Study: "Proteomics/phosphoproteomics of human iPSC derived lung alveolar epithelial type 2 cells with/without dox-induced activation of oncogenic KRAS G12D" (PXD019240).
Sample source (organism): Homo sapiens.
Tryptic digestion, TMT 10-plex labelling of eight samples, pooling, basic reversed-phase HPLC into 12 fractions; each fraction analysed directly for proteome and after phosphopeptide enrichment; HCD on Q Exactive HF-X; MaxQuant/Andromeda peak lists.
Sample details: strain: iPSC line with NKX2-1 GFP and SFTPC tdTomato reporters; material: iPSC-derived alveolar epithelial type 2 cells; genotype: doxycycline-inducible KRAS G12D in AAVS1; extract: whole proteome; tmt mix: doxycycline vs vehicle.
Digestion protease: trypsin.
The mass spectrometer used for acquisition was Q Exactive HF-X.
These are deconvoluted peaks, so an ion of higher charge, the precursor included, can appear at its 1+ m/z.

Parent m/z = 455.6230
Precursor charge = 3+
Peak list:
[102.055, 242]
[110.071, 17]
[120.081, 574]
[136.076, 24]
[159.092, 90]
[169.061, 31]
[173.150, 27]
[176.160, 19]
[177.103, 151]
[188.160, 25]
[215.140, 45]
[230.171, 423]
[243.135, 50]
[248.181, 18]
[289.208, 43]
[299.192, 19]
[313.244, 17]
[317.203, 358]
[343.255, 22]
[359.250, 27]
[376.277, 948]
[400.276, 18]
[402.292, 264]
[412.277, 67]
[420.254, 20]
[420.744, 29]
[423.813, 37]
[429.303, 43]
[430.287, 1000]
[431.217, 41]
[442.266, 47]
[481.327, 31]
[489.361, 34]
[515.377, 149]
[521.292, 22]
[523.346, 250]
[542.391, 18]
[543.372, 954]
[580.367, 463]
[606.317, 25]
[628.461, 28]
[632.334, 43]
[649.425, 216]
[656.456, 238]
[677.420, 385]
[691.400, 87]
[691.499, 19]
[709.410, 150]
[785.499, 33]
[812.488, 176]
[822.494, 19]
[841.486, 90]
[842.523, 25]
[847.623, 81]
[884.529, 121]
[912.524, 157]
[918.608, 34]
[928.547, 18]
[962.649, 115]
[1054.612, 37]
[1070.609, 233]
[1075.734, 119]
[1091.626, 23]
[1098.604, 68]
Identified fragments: y1+ +K[TMT6plex] (376.277) | y2+ +F (523.346) | y3+ +G (580.367) | y4+ +E (709.410) | y5+ +L (822.494) | b1+ +[TMT6plex]-S (317.203) | b2+ +I (430.287) | b3+ +I (543.372) | b4+ +L (656.456) | b5+ +E (785.499) | b6+ +G (842.523) | y1-NH3+ (359.250) | y4-H2O+ (691.400) | b2-H2O+ (412.277) | a1+ (289.208) | a2+ (402.292) | a3+ (515.377) | a4+ (628.461) | LE-CO internal (215.140) | LE internal (243.135) | imm E (102.055) | imm F (120.081) | intact tag (230.171)
Proposed peptide: [TMT6plex]-SIILEGFK[TMT6plex] (confidence 99%)
PTMs: a TMT 6/10/11-plex tag on the N-terminus and a TMT 6/10/11-plex tag on K8
Formula: C59[13C]8H111N11[15N]2O16
Precursor error: -0.7 ppm
Matched intensity: 70%
Bond coverage: 7 of 7
Protein's organism: Homo sapiens
Neutral mass: 1363.847 Da
Order taken from the database: none